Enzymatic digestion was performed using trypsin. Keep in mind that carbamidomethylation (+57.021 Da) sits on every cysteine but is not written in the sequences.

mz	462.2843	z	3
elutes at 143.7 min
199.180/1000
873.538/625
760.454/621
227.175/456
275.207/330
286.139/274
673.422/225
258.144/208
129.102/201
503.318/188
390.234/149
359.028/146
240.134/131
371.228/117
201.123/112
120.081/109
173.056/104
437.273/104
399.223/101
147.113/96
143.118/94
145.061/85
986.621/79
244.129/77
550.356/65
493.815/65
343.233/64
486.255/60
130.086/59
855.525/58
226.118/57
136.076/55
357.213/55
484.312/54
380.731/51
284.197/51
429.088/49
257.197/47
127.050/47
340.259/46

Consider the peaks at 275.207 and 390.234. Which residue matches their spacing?
Here the gap is 115.027, a match for aspartate (D) with its residue mass of 115.027.

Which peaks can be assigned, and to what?
* 147.11 = y(1) +K
* 275.21 = y(2) +K
* 390.23 = y(3) +D
* 503.32 = y(4) +L
* 673.42 = y(6) +GI
* 760.45 = y(7) +S
* 380.73 = y(7)++
* 873.54 = y(8) +L
* 437.27 = y(8)++
* 986.62 = y(9) +I
* 493.82 = y(9)++
* 550.36 = y(10)++ +L
* 173.06 = b(2) +DG
* 286.14 = b(3) +I
* 399.22 = b(4) +L
* 129.10 = y(1)-H2O
* 130.09 = y(1)-NH3
* 257.20 = y(2)-H2O
* 855.53 = y(8)-H2O
* 145.06 = a(2)
* 258.14 = a(3)
* 371.23 = a(4)
* 199.18 = int. IL-CO
* 201.12 = int. LS
* 227.18 = int. IL
* 244.13 = int. DK
* 284.20 = int. GIL
* 340.26 = int. ILI
* 357.21 = int. LDK

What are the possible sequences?
DGILILSGILDKK
Reliability: firm, 99%

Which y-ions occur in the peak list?
y1, y2, y3, y4, y6, y7, y8, y9 and y10.